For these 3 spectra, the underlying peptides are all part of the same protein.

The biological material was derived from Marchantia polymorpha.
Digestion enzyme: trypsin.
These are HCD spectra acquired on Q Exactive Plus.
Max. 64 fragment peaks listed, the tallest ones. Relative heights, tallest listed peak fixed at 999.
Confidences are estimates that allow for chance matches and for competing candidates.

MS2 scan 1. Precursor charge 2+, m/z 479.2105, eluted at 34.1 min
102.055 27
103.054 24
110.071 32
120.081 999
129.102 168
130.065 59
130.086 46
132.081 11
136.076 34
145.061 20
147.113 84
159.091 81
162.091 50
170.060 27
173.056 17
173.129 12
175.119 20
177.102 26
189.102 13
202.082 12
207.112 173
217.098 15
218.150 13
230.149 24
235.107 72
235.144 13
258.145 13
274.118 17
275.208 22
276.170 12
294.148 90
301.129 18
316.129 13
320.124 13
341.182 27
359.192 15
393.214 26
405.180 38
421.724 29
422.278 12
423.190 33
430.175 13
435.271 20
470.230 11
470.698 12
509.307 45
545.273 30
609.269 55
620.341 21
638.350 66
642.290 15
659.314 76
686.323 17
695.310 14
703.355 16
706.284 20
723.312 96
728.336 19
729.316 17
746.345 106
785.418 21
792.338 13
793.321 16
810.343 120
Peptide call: FSNWEM(ox)K
Certainty: 99%
Peak annotations: 102.055 is E immonium, 120.081 is F immonium, 129.102 is y1-H2O, 130.086 is y1-NH3, 147.113 is y1, 159.091 is W immonium, 202.082 is internal-SN, 207.112 is a2, 217.098 is b2-H2O, 230.149 is y2-CH4SO, 235.107 is b2, 294.148 is y2, 301.129 is internal-NW, 316.129 is internal-WE, 359.192 is y3-CH4SO, 405.180 is y3-H2O, 423.190 is y3, 470.698 is precursor-NH3++, 545.273 is y4-CH4SO, 609.269 is y4, 659.314 is y5-CH4SO, 706.284 is y5-NH3, 723.312 is y5, 746.345 is y6-CH4SO, 792.338 is y6-H2O, 793.321 is y6-NH3, 810.343 is y6

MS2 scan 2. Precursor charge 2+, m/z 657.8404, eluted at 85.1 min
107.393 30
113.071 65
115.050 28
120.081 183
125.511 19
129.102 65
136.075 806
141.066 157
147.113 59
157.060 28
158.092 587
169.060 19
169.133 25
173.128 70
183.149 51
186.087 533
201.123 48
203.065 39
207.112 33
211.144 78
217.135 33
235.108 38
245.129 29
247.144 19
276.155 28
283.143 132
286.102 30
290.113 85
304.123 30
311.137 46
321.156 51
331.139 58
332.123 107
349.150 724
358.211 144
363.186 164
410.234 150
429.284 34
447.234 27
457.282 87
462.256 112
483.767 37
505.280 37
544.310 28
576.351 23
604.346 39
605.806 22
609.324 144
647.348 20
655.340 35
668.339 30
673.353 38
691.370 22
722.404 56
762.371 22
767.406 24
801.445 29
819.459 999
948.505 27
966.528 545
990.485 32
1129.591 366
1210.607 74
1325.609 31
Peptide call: NAYFPLFVSEK
Certainty: 99%
Peak annotations: 120.081 is F immonium, 129.102 is y1-H2O, 136.075 is Y immonium, 147.113 is y1, 158.092 is a2, 169.060 is b2-NH3, 183.149 is internal-PL-CO, 186.087 is b2, 207.112 is internal-AY-CO, 211.144 is internal-PL, 217.135 is internal-FP-CO, 235.108 is internal-AY, 245.129 is internal-FP, 247.144 is internal-FV, 276.155 is y2, 283.143 is internal-YF-CO, 311.137 is internal-YF, 321.156 is a3, 331.139 is b3-H2O, 332.123 is b3-NH3, 349.150 is b3, 358.211 is internal-FPL, 363.186 is y3, 410.234 is y7++, 457.282 is internal-PLFV, 462.256 is y4, 483.767 is y8++, 505.280 is internal-FPLF, 544.310 is internal-PLFVS, 609.324 is y5, 673.353 is internal-PLFVSE, 722.404 is y6, 801.445 is y7-H2O, 819.459 is y7, 966.528 is y8, 1129.591 is y9

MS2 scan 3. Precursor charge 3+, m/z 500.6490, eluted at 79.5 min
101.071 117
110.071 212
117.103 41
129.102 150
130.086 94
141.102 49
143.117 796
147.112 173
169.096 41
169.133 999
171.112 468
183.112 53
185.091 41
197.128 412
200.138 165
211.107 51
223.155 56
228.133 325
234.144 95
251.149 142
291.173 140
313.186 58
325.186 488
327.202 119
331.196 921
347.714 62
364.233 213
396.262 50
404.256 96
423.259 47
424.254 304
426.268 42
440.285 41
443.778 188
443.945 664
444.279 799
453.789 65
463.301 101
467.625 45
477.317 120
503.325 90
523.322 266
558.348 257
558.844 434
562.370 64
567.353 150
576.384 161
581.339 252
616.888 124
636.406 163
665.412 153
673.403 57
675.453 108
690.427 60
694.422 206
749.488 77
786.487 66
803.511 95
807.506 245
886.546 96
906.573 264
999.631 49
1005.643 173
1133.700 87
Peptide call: VAPVQVVIIHIPSK
Certainty: 99%
Peak annotations: 101.071 is Q immonium, 110.071 is H immonium, 129.102 is y1-H2O, 130.086 is y1-NH3, 141.102 is internal-AP-CO, 143.117 is a2, 147.112 is y1, 169.096 is internal-AP, 169.133 is internal-PV-CO, 171.112 is b2, 185.091 is internal-PS, 197.128 is internal-PV, 200.138 is internal-VQ-CO, 223.155 is internal-IH-CO, 228.133 is internal-VQ, 234.144 is y2, 251.149 is internal-IH, 291.173 is y5++, 313.186 is y3-H2O, 325.186 is internal-PVQ, 327.202 is internal-VQV, 331.196 is y3, 347.714 is y6++, 364.233 is internal-IIH, 404.256 is y7++, 424.254 is internal-PVQV, 426.268 is y4-H2O, 440.285 is internal-QVVI, 443.945 is y12+++, 444.279 is y4, 453.789 is y8++, 463.301 is internal-VIIH, 467.625 is y13+++, 477.317 is internal-IIHI, 503.325 is y9++, 523.322 is internal-PVQVV, 558.348 is y10-H2O++, 558.844 is y10-NH3++, 567.353 is y10++, 581.339 is y5, 616.888 is y11++, 636.406 is internal-PVQVVI, 665.412 is y12++, 694.422 is y6, 807.506 is y7, 906.573 is y8, 1005.643 is y9, 1133.700 is y10

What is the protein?
proline--tRNA ligase (AXG93_4448s1320, A0A176VDQ2).

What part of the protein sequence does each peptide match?
NAYFPLFVSEK (117-127), VAPVQVVIIHIPSK (339-352), FSNWEMK (391-397).

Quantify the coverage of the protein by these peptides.
The sequence coverage is 32 of 540 residues, equal to 6%.